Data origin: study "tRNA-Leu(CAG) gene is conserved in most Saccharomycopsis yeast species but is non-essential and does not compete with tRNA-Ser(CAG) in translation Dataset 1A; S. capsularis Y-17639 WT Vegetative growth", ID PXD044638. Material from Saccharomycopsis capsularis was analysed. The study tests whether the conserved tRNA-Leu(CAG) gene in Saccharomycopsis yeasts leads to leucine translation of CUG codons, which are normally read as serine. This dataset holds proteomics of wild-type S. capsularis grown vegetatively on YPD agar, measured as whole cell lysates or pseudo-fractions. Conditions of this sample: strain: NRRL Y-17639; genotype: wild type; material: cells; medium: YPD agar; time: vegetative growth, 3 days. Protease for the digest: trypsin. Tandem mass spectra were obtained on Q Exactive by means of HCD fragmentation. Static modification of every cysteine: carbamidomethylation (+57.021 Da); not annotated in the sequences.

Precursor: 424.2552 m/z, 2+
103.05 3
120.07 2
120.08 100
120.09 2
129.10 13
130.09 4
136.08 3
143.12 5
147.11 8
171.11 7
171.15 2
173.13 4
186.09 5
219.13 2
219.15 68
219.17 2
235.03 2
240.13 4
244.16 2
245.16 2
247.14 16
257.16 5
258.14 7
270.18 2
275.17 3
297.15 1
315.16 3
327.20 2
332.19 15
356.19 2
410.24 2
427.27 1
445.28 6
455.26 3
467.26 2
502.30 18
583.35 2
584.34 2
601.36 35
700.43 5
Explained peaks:
147.11 → y1 +K
275.17 → y2 +Q
332.19 → y3 +G
445.28 → y4 +L
502.30 → y5 +G
601.36 → y6 +V
700.43 → y7 +V
247.14 → b2 +FV
129.10 → y1-H2O
130.09 → y1-NH3
257.16 → y2-H2O
258.14 → y2-NH3
315.16 → y3-NH3
427.27 → y4-H2O
584.34 → y6-NH3
219.15 → a2
143.12 → internal-GL-CO
171.11 → internal-GL
186.09 → internal-GQ
270.18 → internal-VGL
327.20 → internal-VGLG
356.19 → internal-GLGQ
120.08 → F immonium
Assignment: FVVGLGQK (prob. 99%)
Precursor mass error: -0.6 ppm
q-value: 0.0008
Protein: 26S proteasome regulatory subunit 7 homolog (DASC09_010910, A0AAV5QGN8)
Observed mass: 846.496 Da
Residues the ladder does not order: none